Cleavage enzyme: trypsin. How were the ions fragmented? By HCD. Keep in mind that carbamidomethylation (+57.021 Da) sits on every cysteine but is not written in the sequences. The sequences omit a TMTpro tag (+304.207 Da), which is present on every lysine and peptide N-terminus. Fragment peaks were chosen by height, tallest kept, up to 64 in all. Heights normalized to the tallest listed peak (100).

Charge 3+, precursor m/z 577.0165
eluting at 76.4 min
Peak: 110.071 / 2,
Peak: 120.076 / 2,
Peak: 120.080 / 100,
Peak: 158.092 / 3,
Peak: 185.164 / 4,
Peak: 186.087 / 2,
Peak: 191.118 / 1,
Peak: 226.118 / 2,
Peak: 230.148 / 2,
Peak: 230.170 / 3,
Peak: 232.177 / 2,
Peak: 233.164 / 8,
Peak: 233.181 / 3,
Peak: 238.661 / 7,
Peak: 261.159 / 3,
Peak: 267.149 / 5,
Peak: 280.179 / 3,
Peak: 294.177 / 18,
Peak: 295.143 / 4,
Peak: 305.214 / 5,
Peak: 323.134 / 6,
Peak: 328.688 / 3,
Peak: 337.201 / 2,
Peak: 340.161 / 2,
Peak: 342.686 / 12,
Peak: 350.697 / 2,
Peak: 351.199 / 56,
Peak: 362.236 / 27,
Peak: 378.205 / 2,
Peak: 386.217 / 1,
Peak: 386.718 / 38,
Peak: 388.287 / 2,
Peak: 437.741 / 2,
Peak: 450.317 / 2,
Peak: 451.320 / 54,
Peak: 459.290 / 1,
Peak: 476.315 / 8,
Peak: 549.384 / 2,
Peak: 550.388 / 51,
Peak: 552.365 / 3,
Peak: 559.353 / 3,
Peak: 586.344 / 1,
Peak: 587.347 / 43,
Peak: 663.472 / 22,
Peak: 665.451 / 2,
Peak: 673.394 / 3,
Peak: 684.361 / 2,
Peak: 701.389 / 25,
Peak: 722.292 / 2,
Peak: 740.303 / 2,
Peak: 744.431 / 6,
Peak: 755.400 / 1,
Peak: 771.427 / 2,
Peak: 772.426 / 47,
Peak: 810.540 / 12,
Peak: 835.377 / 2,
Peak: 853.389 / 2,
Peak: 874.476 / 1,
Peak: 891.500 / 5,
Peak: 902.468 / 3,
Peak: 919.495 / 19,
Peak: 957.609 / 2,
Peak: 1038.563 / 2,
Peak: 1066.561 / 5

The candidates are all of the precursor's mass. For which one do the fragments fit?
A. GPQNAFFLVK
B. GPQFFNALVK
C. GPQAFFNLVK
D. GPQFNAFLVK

Which one? A, GPQNAFFLVK.

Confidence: 99%
Fragment matches: 451.32 -> y(1), 550.39 -> y(2), 663.47 -> y(3), 810.54 -> y(4), 957.61 -> y(5), 362.24 -> b(1), 459.29 -> b(2), 587.35 -> b(3), 701.39 -> b(4), 772.43 -> b(5), 919.50 -> b(6), 1066.56 -> b(7), 684.36 -> b(4)-NH3, 755.40 -> b(5)-NH3, 902.47 -> b(6)-NH3, 559.35 -> a(3), 673.39 -> a(4), 744.43 -> a(5), 891.50 -> a(6), 1038.56 -> a(7), 158.09 -> int. NA-CO, 186.09 -> int. NA, 226.12 -> int. PQ, 233.16 -> int. FL-CO, 261.16 -> int. FL, 267.15 -> int. FF-CO, 295.14 -> int. FF, 340.16 -> int. PQN, 120.08 -> immonium F, 305.21 -> intact tag